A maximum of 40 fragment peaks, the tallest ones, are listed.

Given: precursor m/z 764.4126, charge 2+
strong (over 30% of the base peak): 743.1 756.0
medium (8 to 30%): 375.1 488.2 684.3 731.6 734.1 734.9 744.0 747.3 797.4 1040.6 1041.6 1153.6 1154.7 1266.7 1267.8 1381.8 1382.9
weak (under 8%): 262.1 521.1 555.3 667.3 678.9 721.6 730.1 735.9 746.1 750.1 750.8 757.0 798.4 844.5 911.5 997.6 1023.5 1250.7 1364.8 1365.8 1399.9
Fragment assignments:
262.1	y2
375.1	y3
488.2	y4
555.3	b4
667.3	b5-NH3
678.9	y11++
684.3	b5
731.6	y6
797.4	b6
798.4	b6 13C
844.5	y7
911.5	b7
1023.5	b8-NH3
1040.6	b8
1041.6	b8 13C
1153.6	b9
1154.7	b9 13C
1266.7	b10
1267.8	b10 13C
1364.8	b11-NH3
1365.8	b11-NH3 13C
1381.8	b11
1382.9	b11 13C
Ranked matches: {"(carb)-QIRNEINEILDK": "85%", "something unlisted": "15%"}
Calculated mass: 1526.8053 Da
Error: +3.5 ppm
From protein: Uncharacterized HTH-type transcriptional regulator YpoP (ypoP, P54182)
Organism: Bacillus subtilis
Precursor neutral mass: 1526.811 Da
Order not shown by the fragments: I2-N4

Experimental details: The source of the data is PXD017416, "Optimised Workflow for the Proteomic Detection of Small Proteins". In terms of species, the sample is from Bacillus subtilis subsp. subtilis str. 168. Sample details: strain: 168 trp+; material: cells; extract: Lys-C digest; method: LTQ Orbitrap Elite, CID. Fragmentation technique: CID. The fragment scans are low resolution (about ±0.5 m/z).